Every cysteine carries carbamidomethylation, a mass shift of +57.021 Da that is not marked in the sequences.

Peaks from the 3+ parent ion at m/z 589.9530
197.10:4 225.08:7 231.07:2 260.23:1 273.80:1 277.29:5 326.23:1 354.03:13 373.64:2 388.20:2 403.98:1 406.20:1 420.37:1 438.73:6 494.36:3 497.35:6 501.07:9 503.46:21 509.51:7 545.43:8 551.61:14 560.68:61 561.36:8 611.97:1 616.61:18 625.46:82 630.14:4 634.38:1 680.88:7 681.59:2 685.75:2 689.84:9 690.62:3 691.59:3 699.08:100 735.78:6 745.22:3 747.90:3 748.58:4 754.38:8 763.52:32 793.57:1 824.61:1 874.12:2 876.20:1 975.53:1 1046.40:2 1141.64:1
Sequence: ELEFEDEKGGSWTLK (0.99)
Formula: C79H118N18O28; Theoretical neutral mass: 1766.8363 Da; Precursor mass error: +0.5 ppm; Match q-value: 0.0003; From protein: Uncharacterized protein YpeP (ypeP, P54164); Protein's organism: Bacillus subtilis; Observed mass: 1766.837 Da; Order taken from the database: E1-L2, G9-K15
Annotated peaks: 225.08 = b2-18 | 354.03 = b3-18 | 438.73 = y8(2+) | 494.36 = y9-18(2+) | 501.07 = b4-18 | 503.46 = y9(2+) | 509.51 = y13(3+) | 560.68 = y10(2+) | 616.61 = y11-18(2+) or y11-17(2+) | 625.46 = y11(2+) | 630.14 = b5-18 | 689.84 = y12-18(2+) | 699.08 = y12(2+) | 745.22 = b6-18 | 748.58 = y7 | 754.38 = y13-18(2+) | 763.52 = y13(2+)

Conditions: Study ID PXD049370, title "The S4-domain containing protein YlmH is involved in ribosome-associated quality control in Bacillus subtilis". The origin of the sample is Bacillus subtilis subsp. subtilis str. 168. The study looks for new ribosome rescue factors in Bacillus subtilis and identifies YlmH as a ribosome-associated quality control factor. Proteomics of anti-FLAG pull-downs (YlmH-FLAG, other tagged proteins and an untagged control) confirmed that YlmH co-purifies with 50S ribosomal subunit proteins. Sample details: strain: 168; material: cells; medium: LB; extract: anti-FLAG affinity pull-down, in-gel tryptic digest. The protein sample was treated with trypsin for digestion. Data acquired on Q Exactive Plus. Fragment m/z values are accurate only to about 0.5.